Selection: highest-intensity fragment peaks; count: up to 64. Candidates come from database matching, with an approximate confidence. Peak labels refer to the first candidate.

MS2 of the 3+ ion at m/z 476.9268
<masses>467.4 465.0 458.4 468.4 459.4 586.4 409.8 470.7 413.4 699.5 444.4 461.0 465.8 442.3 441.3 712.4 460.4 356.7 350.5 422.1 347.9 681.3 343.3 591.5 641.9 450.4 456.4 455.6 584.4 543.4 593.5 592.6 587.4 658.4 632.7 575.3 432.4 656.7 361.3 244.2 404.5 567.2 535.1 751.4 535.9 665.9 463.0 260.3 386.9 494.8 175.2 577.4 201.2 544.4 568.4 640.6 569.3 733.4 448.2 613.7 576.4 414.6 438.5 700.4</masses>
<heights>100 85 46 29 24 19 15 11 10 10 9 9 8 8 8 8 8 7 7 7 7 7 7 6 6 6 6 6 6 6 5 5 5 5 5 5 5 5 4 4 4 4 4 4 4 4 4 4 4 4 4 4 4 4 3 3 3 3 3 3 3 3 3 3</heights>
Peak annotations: 465.0 [y8 2+], 458.4 [y4], 586.4 [y5], 413.4 [b8-H2O 2+], 699.5 [y6], 587.4 [y5 isotope], 361.3 [y3], 700.4 [y6 isotope]
Proposed peptides: {"EKGQGTELQPLTK": "high, 99%"}
PTMs: none; Molecular formula: C61H105N17O22; Protein: receptor protein-tyrosine kinase (CGI_10028178, K1RK51); Residues: 1236-1248; Precursor neutral mass: 1427.759 Da; Order not fixed by the main ion series: E1-G5, T6-E7, L11-K13

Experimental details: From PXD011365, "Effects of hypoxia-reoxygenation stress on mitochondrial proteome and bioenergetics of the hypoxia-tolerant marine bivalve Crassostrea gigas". The sample is from Magallana gigas. The sample was digested using trypsin. The fragment scans are low resolution (about ±0.5 m/z).